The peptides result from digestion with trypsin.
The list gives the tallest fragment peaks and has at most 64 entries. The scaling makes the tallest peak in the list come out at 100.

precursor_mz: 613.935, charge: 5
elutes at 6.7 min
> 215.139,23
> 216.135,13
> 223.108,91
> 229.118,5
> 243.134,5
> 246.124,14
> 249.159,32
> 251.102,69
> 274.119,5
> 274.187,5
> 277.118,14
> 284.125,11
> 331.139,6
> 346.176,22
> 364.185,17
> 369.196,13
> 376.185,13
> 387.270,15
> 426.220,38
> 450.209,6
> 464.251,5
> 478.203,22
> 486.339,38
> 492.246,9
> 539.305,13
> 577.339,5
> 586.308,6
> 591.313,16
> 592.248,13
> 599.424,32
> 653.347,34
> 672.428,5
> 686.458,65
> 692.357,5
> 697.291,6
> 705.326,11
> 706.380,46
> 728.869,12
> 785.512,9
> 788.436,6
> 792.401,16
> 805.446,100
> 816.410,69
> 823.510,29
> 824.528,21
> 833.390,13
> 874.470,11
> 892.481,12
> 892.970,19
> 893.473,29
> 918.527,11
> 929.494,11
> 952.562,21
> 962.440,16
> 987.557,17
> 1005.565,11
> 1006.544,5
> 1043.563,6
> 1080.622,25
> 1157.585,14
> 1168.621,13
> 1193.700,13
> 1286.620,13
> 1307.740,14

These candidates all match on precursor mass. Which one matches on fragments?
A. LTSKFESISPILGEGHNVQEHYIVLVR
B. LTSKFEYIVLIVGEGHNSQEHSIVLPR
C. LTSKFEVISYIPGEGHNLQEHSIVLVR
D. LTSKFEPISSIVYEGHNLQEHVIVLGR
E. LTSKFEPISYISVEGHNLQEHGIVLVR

Answer: C
Tally of matched b and y ions: 7 for A, 4 for B, 18 for C, 3 for D and 7 for E.

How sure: confident, 99%
Peak identities: 805.45 [b7], 686.46 [y6], 706.38 [b6], 486.34 [y4], 599.42 [y5], 893.47 [y16 2+ 13C], 823.51 [y7], 1080.62 [y9], 215.14 [b2], 346.18 [int(ISY-H2O)], 478.20 [int(PGEGH)], 952.56 [y8], 892.97 [y16 2+], 987.56 [b9-H2O], 364.19 [int(ISY)], 591.31 [y26 5+], 387.27 [y3], 1307.74 [y11], 376.19 [int(FEV)], 1193.70 [y10], 592.25 [int(PGEGHN)], 1168.62 [b10], 284.13 [int(PGE)], 1005.57 [b9], 918.53 [b8], 492.25 [int(SKFE)], 577.34 [b5], 464.25 [int(TSKF)], 274.19 [y2]